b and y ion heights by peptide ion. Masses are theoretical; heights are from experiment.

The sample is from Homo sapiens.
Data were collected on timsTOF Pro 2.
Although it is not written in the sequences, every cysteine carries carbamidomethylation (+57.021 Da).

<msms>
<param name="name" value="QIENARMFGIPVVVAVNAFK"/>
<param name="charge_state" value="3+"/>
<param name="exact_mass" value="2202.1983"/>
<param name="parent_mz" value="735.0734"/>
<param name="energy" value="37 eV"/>
<Mz>294.181 365.218 371.193 424.255 479.261 485.235 495.745 522.316 524.256 556.273 578.330 580.798 629.324 649.367 678.858 712.374 728.392 748.435 824.474 843.414 847.504 859.992 917.014 946.572 981.535 1038.077 1043.625 1047.504 1160.588 1356.709</Mz>
<int>0.255 0.222 0.108 0.023 0.333 0.245 0.237 1.000 0.366 0.224 0.371 0.456 0.289 0.327 0.255 0.147 0.247 0.827 0.234 0.173 0.425 0.124 0.142 0.247 0.247 0.333 0.322 0.420 0.534 0.124</int>
<annotation>"y2" "y3" "b3" "y8++" "y4" "b4" "b8++" "y10++" "b9++" "b5" "y5" "b10++" "b11++" "y6" "b12++" "b6" "b13++" "y7" "y15++" "b7" "y8" "y16++" "y17++" "y9" "y18++" "y19++" "y10" "b9" "b10" "b12"</annotation>
</msms>

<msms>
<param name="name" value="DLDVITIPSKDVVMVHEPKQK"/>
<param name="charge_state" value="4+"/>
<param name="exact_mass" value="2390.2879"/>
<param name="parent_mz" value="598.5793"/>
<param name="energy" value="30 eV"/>
<Mz>344.145 443.214 498.768 500.319 556.298 597.837 655.350 762.914 766.421 811.440 813.445 865.489 867.982 918.506 954.514 975.048 996.530 1095.598</Mz>
<int>0.710 0.355 0.292 0.499 0.258 0.278 0.298 0.424 0.238 1.000 0.057 0.063 0.307 0.264 0.341 0.315 0.089 0.341</int>
<annotation>"b3" "b4" "y8++" "y4" "b5" "y10++" "y11++" "y13++" "y6" "y14++" "b15++" "y7" "y15++" "y16++" "b9" "y17++" "y8" "y9"</annotation>
</msms>

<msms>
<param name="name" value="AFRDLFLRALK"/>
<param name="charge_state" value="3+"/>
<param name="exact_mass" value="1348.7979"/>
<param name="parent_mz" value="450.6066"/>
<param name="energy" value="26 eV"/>
<Mz>331.234 374.247 490.241 510.293 545.811 600.419 602.353 603.325 747.488 750.393</Mz>
<int>0.669 0.677 0.579 1.000 0.602 0.812 0.834 0.910 0.774 0.910</int>
<annotation>"y3" "y6++" "b4" "b8++" "b9++" "y5" "b10++" "b5" "y6" "b6"</annotation>
</msms>

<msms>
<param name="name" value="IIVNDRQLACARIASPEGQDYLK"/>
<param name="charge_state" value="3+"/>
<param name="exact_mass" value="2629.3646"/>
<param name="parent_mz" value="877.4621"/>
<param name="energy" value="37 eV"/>
<Mz>423.260 705.885 723.367 954.510 1036.495 1186.095 1242.637</Mz>
<int>0.647 1.000 0.610 0.919 0.596 0.721 0.390</int>
<annotation>"y3" "b12++" "y6" "b17++" "y9" "b21++" "b22++"</annotation>
</msms>

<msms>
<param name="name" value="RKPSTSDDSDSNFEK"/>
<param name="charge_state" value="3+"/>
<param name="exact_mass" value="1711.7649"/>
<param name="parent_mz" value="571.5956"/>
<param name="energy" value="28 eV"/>
<Mz>386.701 423.224 444.215 487.731 528.709 545.244 570.336 624.299 657.368 719.316 739.326 772.395 783.837 826.358 941.385 1056.412 1143.444</Mz>
<int>0.924 0.528 0.979 0.694 0.771 0.778 0.618 1.000 0.278 0.583 0.604 0.847 0.924 0.556 0.486 0.479 0.542</int>
<annotation>"b7++" "y3" "b8++" "b9++" "y9++" "b10++" "b5" "y5" "b6" "b13++" "y6" "b7" "b14++" "y7" "y8" "y9" "y10"</annotation>
</msms>

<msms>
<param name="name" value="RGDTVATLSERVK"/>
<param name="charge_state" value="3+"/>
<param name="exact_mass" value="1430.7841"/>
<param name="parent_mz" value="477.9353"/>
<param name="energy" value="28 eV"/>
<Mz>265.140 309.682 329.157 351.182 366.224 402.282 416.748 430.204 452.267 529.273 531.325 552.325 593.812 600.310 618.357 701.358 731.441 814.442 832.489 903.526 1002.594</Mz>
<int>0.116 0.074 0.069 0.091 0.050 0.042 0.074 0.297 0.129 0.443 0.115 0.047 0.097 0.370 1.000 0.194 0.319 0.048 0.281 0.123 0.026</int>
<annotation>"b5++" "y5++" "b3" "b7++" "y6++" "y3" "y7++" "b4" "y8++" "b5" "y4" "y10++" "b11++" "b6" "y5" "b7" "y6" "b8" "y7" "y8" "y9"</annotation>
</msms>

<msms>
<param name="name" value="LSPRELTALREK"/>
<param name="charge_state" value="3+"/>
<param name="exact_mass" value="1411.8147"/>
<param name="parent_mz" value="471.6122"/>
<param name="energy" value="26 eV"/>
<Mz>348.706 399.229 545.341 558.330 583.320 606.857 616.378 633.862 650.373 696.404 717.425 959.552</Mz>
<int>0.177 0.323 0.160 0.593 0.298 1.000 0.354 0.433 0.239 0.205 0.334 0.110</int>
<annotation>"b6++" "b7++" "y4" "y9++" "b5" "y10++" "y5" "b11++" "y11++" "b6" "y6" "y8"</annotation>
</msms>

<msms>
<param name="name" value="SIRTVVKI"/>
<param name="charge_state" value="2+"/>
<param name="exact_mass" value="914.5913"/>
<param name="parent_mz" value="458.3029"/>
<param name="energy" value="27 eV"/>
<Mz>260.197 357.224 359.265 458.272 557.341 656.409 715.482 784.504 828.567</Mz>
<int>0.199 0.234 0.168 0.485 0.677 1.000 0.072 0.177 0.122</int>
<annotation>"y2" "b3" "y3" "b4" "b5" "b6" "y6" "b7" "y7"</annotation>
</msms>

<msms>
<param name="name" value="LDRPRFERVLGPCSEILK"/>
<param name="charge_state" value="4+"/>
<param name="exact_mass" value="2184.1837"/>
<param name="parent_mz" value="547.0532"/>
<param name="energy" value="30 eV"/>
<Mz>260.197 295.181 423.723 502.324 535.796 589.356 670.383 749.386 774.416 846.439 852.467 900.993 903.460 906.962 914.484 963.504</Mz>
<int>0.553 0.522 0.593 0.336 1.000 0.119 0.354 0.265 0.451 0.221 0.314 0.434 0.593 0.451 0.226 0.456</int>
<annotation>"y2" "y5++" "y7++" "y4" "b8++" "y5" "b11++" "y6" "y13++" "y7" "y14++" "y15++" "y8" "b15++" "b7" "b16++"</annotation>
</msms>

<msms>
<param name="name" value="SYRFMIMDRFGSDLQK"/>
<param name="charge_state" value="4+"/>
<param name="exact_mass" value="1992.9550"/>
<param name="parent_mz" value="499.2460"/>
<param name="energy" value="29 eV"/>
<Mz>277.640 388.255 399.702 407.204 475.756 503.282 533.270 554.272 598.790 600.786 647.336 655.332 685.313 702.831 794.387 798.397 803.861 924.432 1044.464 1065.532</Mz>
<int>0.261 0.092 0.184 0.287 0.251 0.172 0.449 0.198 1.000 0.258 0.104 0.250 0.467 0.229 0.110 0.166 0.285 0.210 0.164 0.060</int>
<annotation>"b4++" "y3" "b6++" "b3" "y8++" "y4" "y9++" "b4" "y10++" "b9++" "y6" "y11++" "b5" "b11++" "y13++" "b6" "b13++" "b15++" "b8" "y9"</annotation>
</msms>

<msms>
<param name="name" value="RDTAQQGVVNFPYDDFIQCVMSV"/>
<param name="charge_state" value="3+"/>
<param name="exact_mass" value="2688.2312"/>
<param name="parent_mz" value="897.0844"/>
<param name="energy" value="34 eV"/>
<Mz>336.159 444.220 478.251 535.273 572.279 595.258 608.807 700.337 723.316 836.400 853.892 856.427 927.426 955.496 983.968 1069.538 1128.013 1177.547 1216.607 1243.067 1473.639</Mz>
<int>0.238 0.312 0.527 0.357 0.264 0.103 1.000 0.289 0.270 0.212 0.309 0.244 0.386 0.254 0.280 0.257 0.302 0.399 0.293 0.328 0.215</int>
<annotation>"y3" "b4" "b9++" "b10++" "b5" "y5" "b11++" "b6" "y6" "y7" "b15++" "b8" "b16++" "b9" "b17++" "b10" "b19++" "b20++" "b11" "b21++" "y12"</annotation>
</msms>

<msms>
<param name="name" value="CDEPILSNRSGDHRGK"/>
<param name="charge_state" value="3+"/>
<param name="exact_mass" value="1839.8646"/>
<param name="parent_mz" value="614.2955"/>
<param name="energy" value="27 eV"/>
<Mz>276.065 405.107 497.294 557.279 613.821 615.244 615.283 670.363 718.889 728.328 783.411 840.924</Mz>
<int>0.422 0.408 0.408 0.386 1.000 0.341 0.193 0.390 0.480 0.377 0.673 0.686</int>
<annotation>"b2" "b3" "y4" "y10++" "y11++" "b5" "b11++" "y12++" "y13++" "b6" "y14++" "y15++"</annotation>
</msms>